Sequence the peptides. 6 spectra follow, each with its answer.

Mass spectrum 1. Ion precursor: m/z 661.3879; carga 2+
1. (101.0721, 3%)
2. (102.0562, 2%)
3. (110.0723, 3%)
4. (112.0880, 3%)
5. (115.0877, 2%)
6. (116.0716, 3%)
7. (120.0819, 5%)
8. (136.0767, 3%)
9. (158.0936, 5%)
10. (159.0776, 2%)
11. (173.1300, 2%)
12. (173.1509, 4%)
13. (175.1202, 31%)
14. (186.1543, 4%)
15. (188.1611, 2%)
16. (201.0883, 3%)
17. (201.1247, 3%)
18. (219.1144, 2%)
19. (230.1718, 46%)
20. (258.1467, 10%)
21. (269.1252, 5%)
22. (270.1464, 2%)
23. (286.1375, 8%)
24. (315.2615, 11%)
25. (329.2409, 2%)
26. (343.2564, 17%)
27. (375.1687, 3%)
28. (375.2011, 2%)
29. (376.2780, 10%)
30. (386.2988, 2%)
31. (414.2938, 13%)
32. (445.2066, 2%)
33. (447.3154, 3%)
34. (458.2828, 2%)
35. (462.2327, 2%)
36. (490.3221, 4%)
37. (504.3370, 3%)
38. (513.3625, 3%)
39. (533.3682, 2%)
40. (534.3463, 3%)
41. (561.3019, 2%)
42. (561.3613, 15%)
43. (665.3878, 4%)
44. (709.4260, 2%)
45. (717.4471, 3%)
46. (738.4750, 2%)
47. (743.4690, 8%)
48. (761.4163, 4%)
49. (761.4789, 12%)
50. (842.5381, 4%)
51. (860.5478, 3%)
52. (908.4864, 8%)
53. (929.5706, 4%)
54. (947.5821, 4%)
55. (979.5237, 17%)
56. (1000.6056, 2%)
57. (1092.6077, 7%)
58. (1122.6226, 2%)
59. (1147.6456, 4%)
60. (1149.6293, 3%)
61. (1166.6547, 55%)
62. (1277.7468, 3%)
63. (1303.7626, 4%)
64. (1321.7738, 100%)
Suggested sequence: (+229.16)-LAFVTVSAER
How sure: very strong
Runners-up: none found
Monoisotopic mass: 1320.7604 Da
From protein: PLP-dependent aminotransferase family protein (H16_A2662, Q0K8C9)
Peaks accounted for:
m/z 175.1202: y1 +R
m/z 375.2011: y3 +AE
m/z 462.2327: y4 +S
m/z 561.3019: y5 +V
m/z 761.4163: y7 +VT
m/z 908.4864: y8 +F
m/z 979.5237: y9 +A
m/z 343.2564: b1 +(+229.16)-L
m/z 414.2938: b2 +A
m/z 561.3613: b3 +F
m/z 761.4789: b5 +VT
m/z 860.5478: b6 +V
m/z 947.5821: b7 +S
m/z 158.0936: y1-NH3
m/z 445.2066: y4-NH3
m/z 743.4690: b5-H2O
m/z 842.5381: b6-H2O
m/z 929.5706: b7-H2O
m/z 1000.6056: b8-H2O
m/z 315.2615: a1
m/z 386.2988: a2
m/z 533.3682: a3
m/z 1321.7738: precursor
m/z 258.1467: int VSA
m/z 102.0562: immonium E
m/z 112.0880: immonium R-NH3
m/z 120.0819: immonium F
m/z 230.1718: cleaved tag

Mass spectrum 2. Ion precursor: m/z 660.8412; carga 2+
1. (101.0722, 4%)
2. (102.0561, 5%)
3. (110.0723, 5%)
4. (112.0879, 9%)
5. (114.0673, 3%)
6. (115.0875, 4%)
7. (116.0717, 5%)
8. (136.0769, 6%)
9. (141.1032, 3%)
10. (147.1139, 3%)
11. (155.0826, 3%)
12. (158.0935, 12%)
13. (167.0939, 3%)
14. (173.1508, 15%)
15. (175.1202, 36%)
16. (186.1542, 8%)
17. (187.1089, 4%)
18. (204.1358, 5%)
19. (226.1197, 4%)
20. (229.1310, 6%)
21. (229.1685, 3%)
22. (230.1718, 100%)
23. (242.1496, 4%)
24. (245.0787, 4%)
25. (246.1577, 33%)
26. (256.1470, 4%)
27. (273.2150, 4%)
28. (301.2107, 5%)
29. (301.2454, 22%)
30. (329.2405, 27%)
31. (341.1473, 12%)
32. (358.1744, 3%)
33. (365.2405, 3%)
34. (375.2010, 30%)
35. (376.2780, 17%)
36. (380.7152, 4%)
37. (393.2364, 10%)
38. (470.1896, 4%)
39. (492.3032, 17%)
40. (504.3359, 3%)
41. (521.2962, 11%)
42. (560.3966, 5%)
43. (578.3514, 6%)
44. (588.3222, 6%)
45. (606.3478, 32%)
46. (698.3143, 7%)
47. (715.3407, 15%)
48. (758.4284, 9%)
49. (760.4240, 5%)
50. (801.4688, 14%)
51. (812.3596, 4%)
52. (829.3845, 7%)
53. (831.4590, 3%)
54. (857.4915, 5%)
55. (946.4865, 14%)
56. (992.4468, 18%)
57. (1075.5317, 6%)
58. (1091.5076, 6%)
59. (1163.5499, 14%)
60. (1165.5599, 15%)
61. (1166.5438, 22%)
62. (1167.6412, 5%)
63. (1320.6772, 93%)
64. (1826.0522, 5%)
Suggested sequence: (+229.16)-VYNPGADEAR
How sure: very strong
Runners-up: none found
Monoisotopic mass: 1319.6673 Da
From protein: (S)-ureidoglycine aminohydrolase (H16_B2457, Q0JYD5)
Peaks accounted for:
m/z 175.1202: y1 +R
m/z 246.1577: y2 +A
m/z 375.2010: y3 +E
m/z 715.3407: y7
m/z 358.1744: y7++
m/z 829.3845: y8 +N
m/z 992.4468: y9 +Y
m/z 329.2405: b1 +(+229.16)-V
m/z 492.3032: b2 +Y
m/z 606.3478: b3 +N
m/z 760.4240: b5 +PG
m/z 831.4590: b6 +A
m/z 946.4865: b7 +D
m/z 1075.5317: b8 +E
m/z 158.0935: y1-NH3
m/z 229.1310: y2-NH3
m/z 698.3143: y7-NH3
m/z 812.3596: y8-NH3
m/z 301.2454: a1
m/z 578.3514: a3
m/z 1320.6772: precursor
m/z 226.1197: int PGA
m/z 341.1473: int PGAD
m/z 470.1896: int PGADE
m/z 102.0561: immonium E
m/z 112.0879: immonium R-NH3
m/z 136.0769: immonium Y
m/z 230.1718: cleaved tag

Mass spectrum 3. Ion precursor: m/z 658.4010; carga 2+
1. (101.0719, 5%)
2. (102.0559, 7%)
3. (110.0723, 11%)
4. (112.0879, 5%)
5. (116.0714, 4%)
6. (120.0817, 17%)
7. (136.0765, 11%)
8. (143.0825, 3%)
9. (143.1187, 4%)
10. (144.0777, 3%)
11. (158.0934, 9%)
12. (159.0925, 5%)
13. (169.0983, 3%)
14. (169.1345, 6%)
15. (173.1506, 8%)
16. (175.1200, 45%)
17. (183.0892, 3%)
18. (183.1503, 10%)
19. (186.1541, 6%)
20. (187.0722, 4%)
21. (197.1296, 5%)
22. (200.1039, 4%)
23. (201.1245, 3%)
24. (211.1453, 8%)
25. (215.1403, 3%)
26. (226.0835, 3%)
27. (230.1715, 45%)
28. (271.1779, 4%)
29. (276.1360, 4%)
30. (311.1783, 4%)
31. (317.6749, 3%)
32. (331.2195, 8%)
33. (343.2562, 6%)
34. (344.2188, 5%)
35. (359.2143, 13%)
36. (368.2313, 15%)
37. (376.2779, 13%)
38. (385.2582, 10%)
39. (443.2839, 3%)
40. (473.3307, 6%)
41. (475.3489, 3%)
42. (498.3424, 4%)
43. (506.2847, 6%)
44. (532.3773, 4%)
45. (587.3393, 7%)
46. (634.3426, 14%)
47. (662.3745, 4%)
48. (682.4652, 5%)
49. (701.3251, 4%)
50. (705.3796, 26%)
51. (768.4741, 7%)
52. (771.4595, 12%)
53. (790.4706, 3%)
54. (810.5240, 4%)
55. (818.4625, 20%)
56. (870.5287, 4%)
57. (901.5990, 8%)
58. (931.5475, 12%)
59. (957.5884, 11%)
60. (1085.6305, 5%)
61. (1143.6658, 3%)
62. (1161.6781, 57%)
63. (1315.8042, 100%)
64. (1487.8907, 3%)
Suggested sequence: (+229.16)-EFQAILPLR
How sure: very strong
Runners-up: none found
Monoisotopic mass: 1314.7863 Da
From protein: DNA topoisomerase 4 subunit B (parE, Q0K8C2)
Peaks accounted for:
m/z 175.1200: y1 +R
m/z 385.2582: y3 +PL
m/z 498.3424: y4 +L
m/z 682.4652: y6 +AI
m/z 810.5240: y7 +Q
m/z 957.5884: y8 +F
m/z 359.2143: b1 +(+229.16)-E
m/z 506.2847: b2 +F
m/z 634.3426: b3 +Q
m/z 705.3796: b4 +A
m/z 818.4625: b5 +I
m/z 931.5475: b6 +L
m/z 158.0934: y1-NH3
m/z 271.1779: y2-NH3
m/z 368.2313: y3-NH3
m/z 331.2195: a1
m/z 790.4706: a5
m/z 1315.8042: precursor
m/z 101.0719: immonium Q
m/z 102.0559: immonium E
m/z 112.0879: immonium R-NH3
m/z 120.0817: immonium F
m/z 230.1715: cleaved tag

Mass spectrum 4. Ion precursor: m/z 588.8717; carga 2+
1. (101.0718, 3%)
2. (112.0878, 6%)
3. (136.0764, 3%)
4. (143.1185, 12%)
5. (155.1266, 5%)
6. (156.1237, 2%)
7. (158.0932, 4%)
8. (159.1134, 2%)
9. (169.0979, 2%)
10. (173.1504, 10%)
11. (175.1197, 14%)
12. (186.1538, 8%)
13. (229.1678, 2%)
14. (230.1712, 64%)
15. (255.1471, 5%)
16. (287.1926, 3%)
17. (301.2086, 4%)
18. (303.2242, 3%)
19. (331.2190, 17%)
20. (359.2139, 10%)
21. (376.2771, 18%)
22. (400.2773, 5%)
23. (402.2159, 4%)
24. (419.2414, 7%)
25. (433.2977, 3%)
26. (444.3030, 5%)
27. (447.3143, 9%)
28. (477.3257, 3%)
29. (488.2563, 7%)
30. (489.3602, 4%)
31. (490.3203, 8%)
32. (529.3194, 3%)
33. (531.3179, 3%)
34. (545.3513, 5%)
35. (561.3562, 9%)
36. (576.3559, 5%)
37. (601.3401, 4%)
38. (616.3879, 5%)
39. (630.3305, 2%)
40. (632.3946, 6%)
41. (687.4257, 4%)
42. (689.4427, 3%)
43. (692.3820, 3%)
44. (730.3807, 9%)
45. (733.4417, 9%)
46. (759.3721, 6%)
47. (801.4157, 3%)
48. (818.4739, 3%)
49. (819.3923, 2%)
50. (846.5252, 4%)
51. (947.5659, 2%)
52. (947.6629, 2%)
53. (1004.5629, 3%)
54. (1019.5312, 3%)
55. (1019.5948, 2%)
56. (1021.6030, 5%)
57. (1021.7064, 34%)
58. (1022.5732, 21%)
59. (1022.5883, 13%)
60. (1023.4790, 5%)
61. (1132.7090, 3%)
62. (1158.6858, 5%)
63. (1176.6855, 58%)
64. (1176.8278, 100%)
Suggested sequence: (+229.16)-TITAAGGK(+229.16)
How sure: very strong
Runners-up: none found
Monoisotopic mass: 1175.7280 Da
From protein: Membrane-bound serine protease, S49 family (H16_A2767, Q0K825)
Peaks accounted for:
m/z 376.2771: y1 +K(+229.16)
m/z 433.2977: y2 +G
m/z 490.3203: y3 +G
m/z 561.3562: y4 +A
m/z 632.3946: y5 +A
m/z 733.4417: y6 +T
m/z 846.5252: y7 +I
m/z 331.2190: b1 +(+229.16)-T
m/z 444.3030: b2 +I
m/z 545.3513: b3 +T
m/z 616.3879: b4 +A
m/z 687.4257: b5 +A
m/z 303.2242: a1
m/z 230.1712: cleaved tag

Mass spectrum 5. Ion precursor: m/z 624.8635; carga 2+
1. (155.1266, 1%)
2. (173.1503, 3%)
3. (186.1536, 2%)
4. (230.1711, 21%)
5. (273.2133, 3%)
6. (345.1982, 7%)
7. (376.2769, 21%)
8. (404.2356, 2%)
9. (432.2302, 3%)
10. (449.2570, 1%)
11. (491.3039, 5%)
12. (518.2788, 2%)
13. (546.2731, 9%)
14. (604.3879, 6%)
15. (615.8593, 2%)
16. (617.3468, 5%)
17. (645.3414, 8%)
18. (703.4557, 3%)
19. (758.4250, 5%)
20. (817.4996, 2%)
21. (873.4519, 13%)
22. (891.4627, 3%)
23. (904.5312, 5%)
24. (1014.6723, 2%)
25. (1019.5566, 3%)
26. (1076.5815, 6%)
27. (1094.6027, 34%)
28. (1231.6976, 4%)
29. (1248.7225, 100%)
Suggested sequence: (+229.16)-DSNVLDK(+229.16)
How sure: very strong
Runners-up: none found
Monoisotopic mass: 1247.7127 Da
From protein: ATP synthase subunit beta (atpD, Q0K5M7)
Peaks accounted for:
m/z 376.2769: y1 +K(+229.16)
m/z 491.3039: y2 +D
m/z 604.3879: y3 +L
m/z 703.4557: y4 +V
m/z 817.4996: y5 +N
m/z 904.5312: y6 +S
m/z 345.1982: b1 +(+229.16)-D
m/z 432.2302: b2 +S
m/z 546.2731: b3 +N
m/z 645.3414: b4 +V
m/z 758.4250: b5 +L
m/z 873.4519: b6 +D
m/z 404.2356: a2
m/z 518.2788: a3
m/z 617.3468: a4
m/z 615.8593: precursor-H2O++
m/z 1248.7225: precursor
m/z 230.1711: cleaved tag

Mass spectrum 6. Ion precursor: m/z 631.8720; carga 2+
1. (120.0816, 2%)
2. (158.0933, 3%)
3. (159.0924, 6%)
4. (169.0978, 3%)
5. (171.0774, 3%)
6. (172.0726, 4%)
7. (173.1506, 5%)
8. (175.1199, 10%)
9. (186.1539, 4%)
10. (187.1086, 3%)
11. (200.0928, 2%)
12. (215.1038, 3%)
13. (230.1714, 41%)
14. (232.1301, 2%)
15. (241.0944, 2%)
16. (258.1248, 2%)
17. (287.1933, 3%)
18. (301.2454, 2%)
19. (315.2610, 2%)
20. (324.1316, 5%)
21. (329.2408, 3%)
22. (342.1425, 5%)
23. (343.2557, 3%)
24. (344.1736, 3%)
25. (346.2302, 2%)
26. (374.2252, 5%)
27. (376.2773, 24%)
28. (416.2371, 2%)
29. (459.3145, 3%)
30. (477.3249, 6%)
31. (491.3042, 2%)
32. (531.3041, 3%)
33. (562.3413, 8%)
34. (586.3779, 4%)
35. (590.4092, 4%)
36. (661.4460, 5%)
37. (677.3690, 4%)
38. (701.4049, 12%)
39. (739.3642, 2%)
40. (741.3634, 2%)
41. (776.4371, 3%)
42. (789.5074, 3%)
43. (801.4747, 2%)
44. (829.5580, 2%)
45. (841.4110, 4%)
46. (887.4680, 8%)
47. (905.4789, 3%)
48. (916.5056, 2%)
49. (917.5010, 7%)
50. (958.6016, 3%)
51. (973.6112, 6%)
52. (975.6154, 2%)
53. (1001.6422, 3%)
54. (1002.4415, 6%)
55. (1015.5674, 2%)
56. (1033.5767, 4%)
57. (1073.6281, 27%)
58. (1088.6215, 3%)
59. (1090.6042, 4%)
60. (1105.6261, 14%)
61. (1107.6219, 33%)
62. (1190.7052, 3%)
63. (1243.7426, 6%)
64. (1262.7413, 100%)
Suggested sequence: (+229.16)-GSLVDADK(+229.16)
How sure: very strong
Runners-up: none found
Monoisotopic mass: 1261.7284 Da
From protein: Alanine--tRNA ligase (alaS, Q0K823)
Peaks accounted for:
m/z 376.2773: y1 +K(+229.16)
m/z 491.3042: y2 +D
m/z 562.3413: y3 +A
m/z 677.3690: y4 +D
m/z 776.4371: y5 +V
m/z 287.1933: b1 +(+229.16)-G
m/z 374.2252: b2 +S
m/z 586.3779: b4 +LV
m/z 701.4049: b5 +D
m/z 887.4680: b7 +AD
m/z 346.2302: a2
m/z 459.3145: a3
m/z 1262.7413: precursor
m/z 230.1714: cleaved tag

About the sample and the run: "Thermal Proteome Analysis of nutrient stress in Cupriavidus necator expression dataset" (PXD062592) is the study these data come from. Biological source: Cupriavidus necator H16. The digest was prepared with trypsin. These spectra were measured on Q Exactive. The software merged each recognised isotope cluster into one peak at charge 1.